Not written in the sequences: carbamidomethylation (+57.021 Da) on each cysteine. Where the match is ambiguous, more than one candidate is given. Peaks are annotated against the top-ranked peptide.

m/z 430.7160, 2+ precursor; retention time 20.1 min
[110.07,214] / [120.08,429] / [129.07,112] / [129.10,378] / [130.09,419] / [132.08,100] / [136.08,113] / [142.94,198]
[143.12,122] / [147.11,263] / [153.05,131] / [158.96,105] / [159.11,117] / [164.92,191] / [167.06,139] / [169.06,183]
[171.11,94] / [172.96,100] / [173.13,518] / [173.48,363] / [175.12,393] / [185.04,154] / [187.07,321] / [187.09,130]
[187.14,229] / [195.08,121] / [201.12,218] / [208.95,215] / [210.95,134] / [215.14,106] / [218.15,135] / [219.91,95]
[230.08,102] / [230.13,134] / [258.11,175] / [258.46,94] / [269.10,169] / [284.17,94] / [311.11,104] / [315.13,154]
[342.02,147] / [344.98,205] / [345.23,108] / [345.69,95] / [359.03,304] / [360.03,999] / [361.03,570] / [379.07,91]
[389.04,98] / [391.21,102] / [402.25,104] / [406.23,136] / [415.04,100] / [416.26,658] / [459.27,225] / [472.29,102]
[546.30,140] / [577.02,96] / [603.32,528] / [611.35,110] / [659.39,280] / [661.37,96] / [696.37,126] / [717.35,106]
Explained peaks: {"175.12": "y1", "345.23": "y3", "402.25": "y4", "459.27": "y5", "230.13": "y5++", "546.30": "y6", "603.32": "y7", "187.07": "b2", "258.11": "b3", "315.13": "b4", "169.06": "b2-H2O"}
Rank 1: [+27.9949]-SAAGSGGLGR (0.75) / S[+27.9949]AAGSGGLGR (0.15)
The site of the modification is ambiguous.
Neutral mass: 859.417 Da

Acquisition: Enzyme used for proteolysis: trypsin. The fragmentation method was HCD, and the measurements were made on Orbitrap Fusion.